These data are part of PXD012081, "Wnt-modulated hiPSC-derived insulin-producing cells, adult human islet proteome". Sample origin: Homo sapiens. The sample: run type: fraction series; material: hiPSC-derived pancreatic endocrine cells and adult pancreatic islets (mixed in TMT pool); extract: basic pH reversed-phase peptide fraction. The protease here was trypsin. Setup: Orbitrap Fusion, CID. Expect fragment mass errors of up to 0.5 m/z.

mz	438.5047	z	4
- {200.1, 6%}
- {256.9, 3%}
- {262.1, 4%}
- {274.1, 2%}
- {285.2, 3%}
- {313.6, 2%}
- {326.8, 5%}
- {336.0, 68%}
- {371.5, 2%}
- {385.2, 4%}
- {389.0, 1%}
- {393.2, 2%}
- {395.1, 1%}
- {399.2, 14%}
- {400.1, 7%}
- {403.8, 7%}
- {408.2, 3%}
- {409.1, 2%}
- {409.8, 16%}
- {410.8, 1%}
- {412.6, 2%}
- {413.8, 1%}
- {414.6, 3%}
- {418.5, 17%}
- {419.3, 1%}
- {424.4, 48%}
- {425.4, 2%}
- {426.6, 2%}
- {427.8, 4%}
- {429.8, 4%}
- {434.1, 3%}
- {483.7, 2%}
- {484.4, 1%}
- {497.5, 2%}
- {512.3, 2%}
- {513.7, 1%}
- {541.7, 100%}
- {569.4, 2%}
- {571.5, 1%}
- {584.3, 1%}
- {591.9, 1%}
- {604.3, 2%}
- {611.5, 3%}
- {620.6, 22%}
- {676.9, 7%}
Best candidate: [TMT6plex]-RPAIWIDTGIHSR (0.99)
Theoretical neutral mass: 1749.9841 Da | Intensity explained: 62% | Backbone bonds with an ion: 6 of 12 | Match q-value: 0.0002 | Order taken from the database: R1-I6, S12-R13
Assignments: {"262.1": "y(2)", "399.2": "y(3)", "569.4": "y(5)", "285.2": "y(5)^2", "336.0": "y(6)^2", "393.2": "y(7)^2", "541.7": "b(7)^2", "620.6": "b(9)^2", "676.9": "b(10)^2", "418.5": "b(5)-H2O^2"}